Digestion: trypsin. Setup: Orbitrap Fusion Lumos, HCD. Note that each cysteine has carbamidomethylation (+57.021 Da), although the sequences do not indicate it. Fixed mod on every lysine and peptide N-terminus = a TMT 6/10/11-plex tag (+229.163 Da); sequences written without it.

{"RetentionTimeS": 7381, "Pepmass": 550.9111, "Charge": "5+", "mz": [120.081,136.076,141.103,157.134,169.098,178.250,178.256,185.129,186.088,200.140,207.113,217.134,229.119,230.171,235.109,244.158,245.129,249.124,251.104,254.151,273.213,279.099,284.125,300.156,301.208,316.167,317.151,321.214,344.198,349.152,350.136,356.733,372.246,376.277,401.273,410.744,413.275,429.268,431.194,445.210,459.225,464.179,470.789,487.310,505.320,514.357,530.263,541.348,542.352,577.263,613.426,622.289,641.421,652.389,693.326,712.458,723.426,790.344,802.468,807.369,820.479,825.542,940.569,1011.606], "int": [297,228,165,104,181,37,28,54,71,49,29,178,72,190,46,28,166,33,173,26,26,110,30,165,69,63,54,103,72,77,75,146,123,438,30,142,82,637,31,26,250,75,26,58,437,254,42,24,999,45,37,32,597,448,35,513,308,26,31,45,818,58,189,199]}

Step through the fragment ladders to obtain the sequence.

The precursor ion at m/z 550.9111 carries charge 5+, so its neutral mass is 2749.519 Da.

y series (read from the C-terminus; start 19.018, water plus a proton):
y1 376.277: +357.259 = K(+229.16)
y2 505.320: +129.043 = E
y3 652.389: +147.069 = F
y4 723.426: +71.037 = A
y5 820.479: +97.053 = P
From the final y ion to the full peptide (MH+): 1930.05 = a gap, left open

b ladder from the N-terminus, baseline proton = 1.007:
b1 301.208: +300.201 = A with the terminal +229.16
b2 372.246: +71.038 = A
b3 429.268: +57.022 = G
b4 542.352: +113.084 = L/I
b5 641.421: +99.069 = V
b6 712.458: +71.037 = A
b7 825.542: +113.084 = L/I
b8 940.569: +115.027 = D
b9 1011.606: +71.037 = A

Joining the ladders at b 1011.606 and y 820.479: 919.45 = a gap, left open

Together the steps give AAGLVALDA<919.45>PAFEK, with each open stretch written as its mass. I and L are not distinguished.

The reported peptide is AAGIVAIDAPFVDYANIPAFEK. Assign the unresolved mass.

PFVDYANI accounts for the 919.45 gap (calc. 919.444).
Calculated mass 2749.510 Da; observed 2749.519 Da.

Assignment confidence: 99%
Matched peaks: 376.277 = y1+, 505.320 = y2+, 652.389 = y3+, 723.426 = y4+, 820.479 = y5+, 410.744 = y5++, 301.208 = b1+, 372.246 = b2+, 429.268 = b3+, 542.352 = b4+, 641.421 = b5+, 712.458 = b6+, 825.542 = b7+, 940.569 = b8+, 1011.606 = b9+, 487.310 = y2-H2O+, 244.158 = y2-H2O++, 802.468 = y5-H2O+, 273.213 = a1+, 401.273 = a3+, 514.357 = a4+, 613.426 = a5+, 141.103 = internal-AP-CO, 157.134 = internal-AI-CO, 169.098 = internal-AP, 185.129 = internal-AI, 186.088 = internal-AN, 207.113 = internal-YA-CO, 217.134 = internal-PF-CO, 229.119 = internal-ID, 235.109 = internal-YA, 245.129 = internal-PF, 251.104 = internal-DY-CO, 279.099 = internal-DY, 284.125 = internal-DAP, 300.156 = internal-AID, 316.167 = internal-APF, 344.198 = internal-PFV, 349.152 = internal-YAN, 350.136 = internal-DYA, 431.194 = internal-DAPF, 445.210 = internal-PAFE, 459.225 = internal-PFVD, 464.179 = internal-DYAN, 622.289 = internal-PFVDY, 693.326 = internal-PFVDYA, 120.081 = imm(F), 136.076 = imm(Y), 230.171 = whole tag